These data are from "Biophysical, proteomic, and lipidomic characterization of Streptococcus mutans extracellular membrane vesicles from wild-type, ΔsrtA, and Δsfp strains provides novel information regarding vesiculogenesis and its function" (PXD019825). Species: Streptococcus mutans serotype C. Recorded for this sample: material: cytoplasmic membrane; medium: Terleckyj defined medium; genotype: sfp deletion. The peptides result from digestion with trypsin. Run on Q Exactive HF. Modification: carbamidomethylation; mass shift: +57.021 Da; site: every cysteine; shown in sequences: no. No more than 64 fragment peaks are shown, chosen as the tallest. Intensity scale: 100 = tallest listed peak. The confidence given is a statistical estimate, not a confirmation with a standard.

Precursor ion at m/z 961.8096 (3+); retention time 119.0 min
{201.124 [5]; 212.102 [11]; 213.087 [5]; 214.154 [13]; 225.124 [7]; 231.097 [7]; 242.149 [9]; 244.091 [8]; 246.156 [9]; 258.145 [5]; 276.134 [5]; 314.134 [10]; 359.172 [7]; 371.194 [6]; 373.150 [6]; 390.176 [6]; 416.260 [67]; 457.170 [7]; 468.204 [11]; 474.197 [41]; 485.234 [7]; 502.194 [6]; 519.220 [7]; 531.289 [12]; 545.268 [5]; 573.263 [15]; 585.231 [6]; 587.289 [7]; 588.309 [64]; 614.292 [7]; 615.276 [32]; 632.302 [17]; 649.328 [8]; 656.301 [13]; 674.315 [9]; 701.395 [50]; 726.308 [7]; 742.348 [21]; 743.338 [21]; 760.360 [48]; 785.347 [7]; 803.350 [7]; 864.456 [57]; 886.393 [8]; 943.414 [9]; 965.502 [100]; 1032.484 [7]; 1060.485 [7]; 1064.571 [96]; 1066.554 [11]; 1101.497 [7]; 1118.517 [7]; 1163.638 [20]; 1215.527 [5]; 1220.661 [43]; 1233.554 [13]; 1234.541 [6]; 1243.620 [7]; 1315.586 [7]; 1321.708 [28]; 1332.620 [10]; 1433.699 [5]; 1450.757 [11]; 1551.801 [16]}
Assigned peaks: 246.16 is y2, 416.26 is y4, 531.29 is y5, 588.31 is y6, 701.40 is y7, 864.46 is y8, 965.50 is y9, 1064.57 is y10, 1163.64 is y11, 1220.66 is y12, 1321.71 is y13, 1450.76 is y14, 1551.80 is y15, 242.15 is b2, 371.19 is b3, 485.23 is b4, 632.30 is b5, 760.36 is b6, 1118.52 is b9, 1233.55 is b10, 1332.62 is b11, 225.12 is b2-NH3, 468.20 is b4-NH3, 614.29 is b5-H2O, 615.28 is b5-NH3, 742.35 is b6-H2O, 743.34 is b6-NH3, 1101.50 is b9-NH3, 1315.59 is b11-NH3, 214.15 is a2, 201.12 is internal-VT, 212.10 is internal-PN, 213.09 is internal-TE-H2O, 231.10 is internal-TE, 244.09 is internal-EN, 258.15 is internal-TGV, 276.13 is internal-FQ, 359.17 is internal-PNF, 390.18 is internal-NFQ, 474.20 is internal-PNFD, 519.22 is internal-ENFQ, 573.26 is internal-PNFDV, 674.32 is internal-PNFDVT
Best hit: QIENFQPNFDVTETGVVTYIGDGIAR, firm, 99%
Modifications: none
Calculated mass: 2882.4087 Da
Precursor error: -0.6 ppm
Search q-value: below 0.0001
Protein: ATP synthase subunit alpha (atpA, P95787)
Organism: Streptococcus mutans
Residues the ladder does not order: Q1-I2, P7-F9, G23-I24, A25-R26